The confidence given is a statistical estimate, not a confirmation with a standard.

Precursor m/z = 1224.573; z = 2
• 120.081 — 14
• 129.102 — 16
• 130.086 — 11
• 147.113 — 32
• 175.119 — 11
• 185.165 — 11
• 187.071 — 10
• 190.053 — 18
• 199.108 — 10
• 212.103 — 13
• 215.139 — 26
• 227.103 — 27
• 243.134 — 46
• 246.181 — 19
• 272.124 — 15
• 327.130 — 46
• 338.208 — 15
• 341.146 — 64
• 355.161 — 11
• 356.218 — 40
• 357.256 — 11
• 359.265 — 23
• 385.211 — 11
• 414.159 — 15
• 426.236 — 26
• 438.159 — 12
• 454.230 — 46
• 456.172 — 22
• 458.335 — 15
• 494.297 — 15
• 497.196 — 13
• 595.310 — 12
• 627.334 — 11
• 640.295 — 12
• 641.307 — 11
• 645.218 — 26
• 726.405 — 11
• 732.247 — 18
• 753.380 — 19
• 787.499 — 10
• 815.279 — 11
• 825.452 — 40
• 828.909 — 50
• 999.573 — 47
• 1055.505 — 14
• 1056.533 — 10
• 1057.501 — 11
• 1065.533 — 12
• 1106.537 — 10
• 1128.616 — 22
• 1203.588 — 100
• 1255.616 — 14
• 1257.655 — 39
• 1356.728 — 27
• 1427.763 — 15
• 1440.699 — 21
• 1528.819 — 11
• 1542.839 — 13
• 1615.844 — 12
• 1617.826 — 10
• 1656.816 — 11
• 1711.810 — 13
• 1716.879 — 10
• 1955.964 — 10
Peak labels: 147.113: y1+ +K | 246.181: y2+ +V | 359.265: y3+ +L | 458.335: y4+ +V | 787.499: y7+ +SLE | 999.573: y9+ +PD | 1128.616: y10+ +E | 1257.655: y11+ +E | 1356.728: y12+ +V | 1427.763: y13+ +A | 1528.819: y14+ +T | 1615.844: y15+ +S | 1716.879: y16+ +T | 1065.533: y20++ | 190.053: b1+ +[+42.0106]-M[+15.9949] | 645.218: b5+ | 732.247: b6+ +S | 129.102: y1-H2O+ | 130.086: y1-NH3+ | 327.130: int PND | 341.146: int EPN | 456.172: int EPND
Suggested sequence: [+42.0106]-M[+15.9949]EPNDSTSTAVEEPDSLEVLVK
Estimated probability: 99%
Mods: acetylation on the N-terminus and oxidation on M1
Calculated monoisotopic mass: 2447.1261 Da
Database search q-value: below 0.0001
Protein: Large proline-rich protein BAG6 (BAG6, P46379)
Protein positions: 1-22
Protein's organism: Homo sapiens
Measured neutral mass: 2447.131 Da

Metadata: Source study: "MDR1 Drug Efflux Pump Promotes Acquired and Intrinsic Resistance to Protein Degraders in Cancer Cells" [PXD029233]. The material is from Homo sapiens. Sample conditions: strain: SUM159; material: cancer cells; resistance: MZ1-resistant; extract: total proteome. The digesting enzyme was trypsin. Note that fragmentation was by HCD.